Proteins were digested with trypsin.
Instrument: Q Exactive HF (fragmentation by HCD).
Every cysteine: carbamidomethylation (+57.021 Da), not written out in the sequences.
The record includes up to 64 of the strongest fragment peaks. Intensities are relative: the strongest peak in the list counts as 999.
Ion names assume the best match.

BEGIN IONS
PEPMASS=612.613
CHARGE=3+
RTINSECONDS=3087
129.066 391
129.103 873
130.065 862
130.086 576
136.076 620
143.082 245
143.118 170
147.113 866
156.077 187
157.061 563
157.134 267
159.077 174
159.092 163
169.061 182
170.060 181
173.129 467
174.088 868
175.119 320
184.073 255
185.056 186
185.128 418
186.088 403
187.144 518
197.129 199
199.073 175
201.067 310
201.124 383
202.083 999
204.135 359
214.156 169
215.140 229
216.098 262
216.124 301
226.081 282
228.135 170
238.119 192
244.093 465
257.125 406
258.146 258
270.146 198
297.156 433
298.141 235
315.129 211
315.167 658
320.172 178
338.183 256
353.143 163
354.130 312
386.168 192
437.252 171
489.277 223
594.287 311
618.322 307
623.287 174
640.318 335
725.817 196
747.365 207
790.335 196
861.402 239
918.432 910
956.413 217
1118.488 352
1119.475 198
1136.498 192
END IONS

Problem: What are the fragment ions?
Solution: 147.11 = y1, 204.14 = y2, 489.28 = y4, 618.32 = y5, 747.37 = y6, 861.40 = y7, 918.43 = y8, 1136.50 = y9, 725.82 = y12(2+), 202.08 = b2, 315.17 = b3, 129.10 = y1-H2O, 130.09 = y1-NH3, 1118.49 = y9-H2O, 1119.48 = y9-NH3, 184.07 = b2-H2O, 185.06 = b2-NH3, 297.16 = b3-H2O, 298.14 = b3-NH3, 174.09 = a2, 257.13 = int. AAN, 315.13 = int. ANE, 386.17 = int. AANE, 159.09 = Imm-W

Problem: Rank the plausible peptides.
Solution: NSLAANEW(diox)GNEEREGK
Reliability: high

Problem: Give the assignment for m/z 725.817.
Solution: The ion observed at m/z 725.817 is y12(2+). It represents the last 12 residues (ANEWGNEEREGK), charge 2+.